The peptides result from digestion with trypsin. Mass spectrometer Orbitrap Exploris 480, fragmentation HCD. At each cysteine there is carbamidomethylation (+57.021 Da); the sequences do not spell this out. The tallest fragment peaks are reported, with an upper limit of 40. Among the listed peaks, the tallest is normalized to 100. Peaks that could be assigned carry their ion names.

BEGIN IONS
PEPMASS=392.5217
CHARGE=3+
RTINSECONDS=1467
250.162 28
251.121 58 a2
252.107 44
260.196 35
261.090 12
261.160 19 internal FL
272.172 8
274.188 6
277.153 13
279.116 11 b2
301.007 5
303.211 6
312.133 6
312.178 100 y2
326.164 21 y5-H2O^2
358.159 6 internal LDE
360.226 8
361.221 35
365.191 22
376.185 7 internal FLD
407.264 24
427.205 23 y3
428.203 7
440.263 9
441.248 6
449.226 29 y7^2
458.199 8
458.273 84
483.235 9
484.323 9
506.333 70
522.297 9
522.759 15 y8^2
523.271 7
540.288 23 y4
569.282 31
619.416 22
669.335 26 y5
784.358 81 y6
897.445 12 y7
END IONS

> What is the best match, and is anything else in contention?
MFLDELDHR, confident